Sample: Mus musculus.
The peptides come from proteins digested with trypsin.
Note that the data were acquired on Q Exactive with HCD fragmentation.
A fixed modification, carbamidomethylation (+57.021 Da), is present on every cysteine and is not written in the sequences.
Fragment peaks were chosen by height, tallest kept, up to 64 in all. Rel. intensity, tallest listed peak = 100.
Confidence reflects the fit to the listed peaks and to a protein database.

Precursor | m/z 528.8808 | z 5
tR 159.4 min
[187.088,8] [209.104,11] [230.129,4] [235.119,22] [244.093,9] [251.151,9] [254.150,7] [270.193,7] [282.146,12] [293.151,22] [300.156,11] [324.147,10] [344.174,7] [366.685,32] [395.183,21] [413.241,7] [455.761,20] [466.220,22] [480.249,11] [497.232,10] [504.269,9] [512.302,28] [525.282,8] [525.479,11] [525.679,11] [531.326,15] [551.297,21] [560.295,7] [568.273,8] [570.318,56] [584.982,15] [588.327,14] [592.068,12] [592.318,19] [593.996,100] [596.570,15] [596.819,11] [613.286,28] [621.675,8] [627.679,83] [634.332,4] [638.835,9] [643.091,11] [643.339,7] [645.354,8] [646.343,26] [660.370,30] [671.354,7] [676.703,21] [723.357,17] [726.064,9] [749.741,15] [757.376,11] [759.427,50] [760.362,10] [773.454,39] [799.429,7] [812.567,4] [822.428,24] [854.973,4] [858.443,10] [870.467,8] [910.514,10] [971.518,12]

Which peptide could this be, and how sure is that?
AWHAFFTAAERLSELHLEVREK - very high, 99%

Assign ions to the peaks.
209.104: int HA, 230.129: a2+, 251.151: int LH, 270.193: int RL, 324.147: int WH, 395.183: b3+, 455.761: y7++, 466.220: b4+, 512.302: y8++, 525.282: p-H2O^5, 525.479: p-NH3^5, 525.679: p-NH3^5 13C, 531.326: y4+, 570.318: y14+++, 593.996: y15+++, 613.286: b5+, 627.679: y16+++, 643.339: y5-NH3+, 660.370: y5+, 676.703: y17+++, 760.362: b6+, 773.454: y6+, 854.973: y14++, 910.514: y7+

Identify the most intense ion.
The peak at m/z 593.996 belongs to y15+++, i.e. the last 15 residues (AAERLSELHLEVREK), charge 3+.